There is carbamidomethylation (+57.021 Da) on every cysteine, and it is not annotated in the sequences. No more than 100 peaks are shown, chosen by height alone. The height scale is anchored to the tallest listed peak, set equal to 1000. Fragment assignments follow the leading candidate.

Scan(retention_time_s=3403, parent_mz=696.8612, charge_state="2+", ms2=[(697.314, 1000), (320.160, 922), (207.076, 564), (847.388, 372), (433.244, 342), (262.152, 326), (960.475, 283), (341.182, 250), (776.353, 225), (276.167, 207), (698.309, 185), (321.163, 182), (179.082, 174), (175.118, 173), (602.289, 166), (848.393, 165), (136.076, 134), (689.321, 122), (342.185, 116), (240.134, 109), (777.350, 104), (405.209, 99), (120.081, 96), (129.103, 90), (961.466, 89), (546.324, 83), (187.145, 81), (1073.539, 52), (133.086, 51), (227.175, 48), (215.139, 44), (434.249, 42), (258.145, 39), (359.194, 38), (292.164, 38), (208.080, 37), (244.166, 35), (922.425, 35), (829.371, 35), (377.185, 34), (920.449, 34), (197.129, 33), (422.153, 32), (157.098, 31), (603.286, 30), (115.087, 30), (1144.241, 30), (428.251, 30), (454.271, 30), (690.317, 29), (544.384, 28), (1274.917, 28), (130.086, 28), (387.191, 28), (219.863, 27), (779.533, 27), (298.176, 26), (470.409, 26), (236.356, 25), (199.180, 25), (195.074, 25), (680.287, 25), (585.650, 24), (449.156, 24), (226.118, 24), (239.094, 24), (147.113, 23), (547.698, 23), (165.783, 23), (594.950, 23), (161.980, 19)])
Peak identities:
175.118  y1 +R
262.152  y2 +S
602.289  y5 +PQD
689.321  y6 +S
776.353  y7 +S
847.388  y8 +A
960.475  y9 +L
207.076  b1 +(carb)-Y
320.160  b2 +L
433.244  b3 +L
546.324  b4 +L
829.371  y8-H2O
179.082  a1
292.164  a2
199.180  internal LL-CO
226.118  internal PQ
227.175  internal LL
359.194  internal LASS
136.076  Y immonium
208.080  b1 13C
321.163  b2 13C
434.249  b3 13C
777.350  y7 13C
848.393  y8 13C
Peptide: (carb)-YLLLASSPQDSR
Match confidence: 0.99
Mods: carbamylation on the N-terminus
Chemical formula: C60H97N17O21
Species: Homo sapiens
Order not fixed by the main ion series: P8-D10

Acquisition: Sample origin: Homo sapiens. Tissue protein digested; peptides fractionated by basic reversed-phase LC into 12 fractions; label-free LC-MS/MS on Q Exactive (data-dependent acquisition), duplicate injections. Conditions of this sample: material: lung tissue; clinical group: lung squamous cell carcinoma tumor; method: label-free LC-MS/MS, Q Exactive, basic reversed-phase fractionation; fraction: bRPLC fraction 12. Enzyme used for proteolysis: trypsin. For these spectra the fragmentation method was HCD.